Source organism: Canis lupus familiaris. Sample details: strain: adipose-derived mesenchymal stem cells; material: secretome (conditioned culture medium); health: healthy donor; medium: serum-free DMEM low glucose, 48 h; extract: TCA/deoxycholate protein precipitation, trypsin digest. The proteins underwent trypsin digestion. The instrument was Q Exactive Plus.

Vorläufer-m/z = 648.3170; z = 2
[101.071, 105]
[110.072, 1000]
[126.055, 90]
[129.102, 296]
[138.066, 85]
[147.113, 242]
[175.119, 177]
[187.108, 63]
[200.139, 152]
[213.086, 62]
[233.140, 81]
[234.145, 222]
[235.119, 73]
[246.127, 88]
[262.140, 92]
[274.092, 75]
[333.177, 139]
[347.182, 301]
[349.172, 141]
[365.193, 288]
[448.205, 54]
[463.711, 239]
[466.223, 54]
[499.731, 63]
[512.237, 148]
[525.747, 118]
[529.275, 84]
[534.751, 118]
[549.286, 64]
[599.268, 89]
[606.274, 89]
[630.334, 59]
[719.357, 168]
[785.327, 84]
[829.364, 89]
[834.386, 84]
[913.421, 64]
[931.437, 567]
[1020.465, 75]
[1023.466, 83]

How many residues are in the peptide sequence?
12 amino acid residues.

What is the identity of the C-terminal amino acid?
It is lysine (K).

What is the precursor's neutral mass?
1294.619 Da; that is (m/z − 1.00728) times 2.

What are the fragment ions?
147.113 is y_1+, 262.140 is y_2+, 333.177 is y_3+, 448.205 is y_4+, 606.274 is y_6+, 719.357 is y_7+, 834.386 is y_8+, 931.437 is y_9+, 466.223 is y_9++, 534.751 is y_10++, 365.193 is b_3+, 129.102 is y_1-H2O+, 913.421 is y_9-H2O+, 525.747 is y_10-H2O++, 347.182 is b_3-H2O+, 200.139 is a_2+, 213.086 is int. PD, 235.119 is int. HP, 599.268 is int. PDLGTD, 110.072 is imm. H

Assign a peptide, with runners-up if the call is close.
  NLHPDLGTDADK, probability 99%

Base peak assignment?
m/z 110.072 is due to imm. H, that is, the immonium ion of histidine.